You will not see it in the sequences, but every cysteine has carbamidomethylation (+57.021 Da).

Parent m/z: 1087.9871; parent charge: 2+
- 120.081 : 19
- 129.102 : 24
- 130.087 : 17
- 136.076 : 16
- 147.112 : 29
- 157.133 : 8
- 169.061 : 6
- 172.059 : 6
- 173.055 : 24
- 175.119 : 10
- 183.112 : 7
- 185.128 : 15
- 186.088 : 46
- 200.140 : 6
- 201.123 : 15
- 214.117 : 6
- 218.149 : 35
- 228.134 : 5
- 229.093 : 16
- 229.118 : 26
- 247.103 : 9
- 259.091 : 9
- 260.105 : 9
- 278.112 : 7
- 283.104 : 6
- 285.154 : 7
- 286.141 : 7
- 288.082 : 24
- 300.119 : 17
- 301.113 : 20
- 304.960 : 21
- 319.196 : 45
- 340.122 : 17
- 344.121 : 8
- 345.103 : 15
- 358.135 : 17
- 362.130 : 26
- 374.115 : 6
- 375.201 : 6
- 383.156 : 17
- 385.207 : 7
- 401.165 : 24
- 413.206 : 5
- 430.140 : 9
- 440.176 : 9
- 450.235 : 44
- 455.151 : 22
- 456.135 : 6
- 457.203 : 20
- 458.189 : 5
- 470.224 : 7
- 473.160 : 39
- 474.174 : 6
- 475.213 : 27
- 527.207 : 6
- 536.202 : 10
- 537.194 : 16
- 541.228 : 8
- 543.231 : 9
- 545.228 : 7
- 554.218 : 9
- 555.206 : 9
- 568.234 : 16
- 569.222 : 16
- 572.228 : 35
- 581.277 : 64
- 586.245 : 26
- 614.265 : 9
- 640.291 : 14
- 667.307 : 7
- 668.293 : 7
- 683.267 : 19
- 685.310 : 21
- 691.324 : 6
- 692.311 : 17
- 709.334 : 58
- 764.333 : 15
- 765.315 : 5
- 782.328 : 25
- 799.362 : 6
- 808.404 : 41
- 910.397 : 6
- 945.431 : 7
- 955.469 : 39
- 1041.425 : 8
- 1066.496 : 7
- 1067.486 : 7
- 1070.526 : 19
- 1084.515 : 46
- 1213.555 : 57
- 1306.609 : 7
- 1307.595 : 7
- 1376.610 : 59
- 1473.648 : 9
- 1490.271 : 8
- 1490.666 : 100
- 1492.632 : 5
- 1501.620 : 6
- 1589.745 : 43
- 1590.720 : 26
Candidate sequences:
1. IDGDGQVNYEEFVQMMTAK (0.99)
Modifications: none
Monoisotopic mass: 2173.9660 Da
Explained intensity: 67%
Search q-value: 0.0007
Fragment matches:
147.112 → y1 +K
218.149 → y2 +A
319.196 → y3 +T
450.235 → y4 +M
581.277 → y5 +M
709.334 → y6 +Q
808.404 → y7 +V
955.469 → y8 +F
1084.515 → y9 +E
1213.555 → y10 +E
1376.610 → y11 +Y
1490.666 → y12 +N
1589.745 → y13 +V
945.431 → y16++ +DGQ
229.118 → b2 +ID
286.141 → b3 +G
401.165 → b4 +D
458.189 → b5 +G
586.245 → b6 +Q
685.310 → b7 +V
799.362 → b8 +N
129.102 → y1-H2O
130.087 → y1-NH3
200.140 → y2-H2O
691.324 → y6-H2O
692.311 → y6-NH3
1066.496 → y9-H2O
1067.486 → y9-NH3
1473.648 → y12-NH3
383.156 → b4-H2O
440.176 → b5-H2O
568.234 → b6-H2O
569.222 → b6-NH3
667.307 → b7-H2O
668.293 → b7-NH3
782.328 → b8-NH3
201.123 → a2
173.055 → internal DG
186.088 → internal GQ
214.117 → internal VN
228.134 → internal QV
259.091 → internal EE
260.105 → internal QM
278.112 → internal NY
285.154 → internal GQV
288.082 → internal DGD
301.113 → internal DGQ
345.103 → internal DGDG
358.135 → internal GDGQ
375.201 → internal FVQ
120.081 → immonium F
136.076 → immonium Y

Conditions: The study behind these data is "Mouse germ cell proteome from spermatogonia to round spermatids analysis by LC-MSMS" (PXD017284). The sample is from Mus musculus. Lysis in urea/thiourea/SDS buffer, DTT reduction, IAM alkylation, trypsin digestion; high-pH reversed-phase fractionation into five fractions; Ultimate 3000 nanoLC with Q Exactive HF data-dependent MS/MS. Recorded for this sample: material: male germ cells; time: round spermatids; fraction: fraction 1. Proteins were subjected to digestion with trypsin. Data were collected with HCD fragmentation on Q Exactive HF.